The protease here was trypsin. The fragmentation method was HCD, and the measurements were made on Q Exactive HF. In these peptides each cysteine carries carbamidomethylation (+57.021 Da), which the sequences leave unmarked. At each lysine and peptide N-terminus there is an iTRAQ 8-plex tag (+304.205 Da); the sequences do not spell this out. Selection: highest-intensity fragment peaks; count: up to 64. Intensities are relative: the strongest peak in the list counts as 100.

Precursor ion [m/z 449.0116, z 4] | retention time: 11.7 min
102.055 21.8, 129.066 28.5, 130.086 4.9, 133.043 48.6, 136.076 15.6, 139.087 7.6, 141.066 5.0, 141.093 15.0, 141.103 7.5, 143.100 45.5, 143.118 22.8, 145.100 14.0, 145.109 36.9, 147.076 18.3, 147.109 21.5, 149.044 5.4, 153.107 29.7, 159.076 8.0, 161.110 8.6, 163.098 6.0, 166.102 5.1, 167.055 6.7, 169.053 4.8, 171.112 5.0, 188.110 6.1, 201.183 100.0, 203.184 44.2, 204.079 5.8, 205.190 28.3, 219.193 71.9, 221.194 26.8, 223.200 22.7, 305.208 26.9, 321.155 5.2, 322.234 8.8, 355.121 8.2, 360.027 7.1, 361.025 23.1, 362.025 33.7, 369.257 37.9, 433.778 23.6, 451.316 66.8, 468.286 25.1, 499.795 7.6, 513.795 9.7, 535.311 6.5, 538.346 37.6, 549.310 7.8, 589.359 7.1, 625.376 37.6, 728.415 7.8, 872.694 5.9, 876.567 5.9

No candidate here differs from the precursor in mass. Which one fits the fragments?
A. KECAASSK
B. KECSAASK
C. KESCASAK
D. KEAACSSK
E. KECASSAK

Candidate A. Count of matched b and y ions: 7 for A, 5 for B, 3 for C, 5 for D and 5 for E.

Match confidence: 0.99
Marked peaks:
451.316 y1+
538.346 y2+
625.376 y3+
369.257 b1++
433.778 b2++
513.795 b3++
549.310 b4++
102.055 immonium E
133.043 immonium C(cam)
305.208 whole tag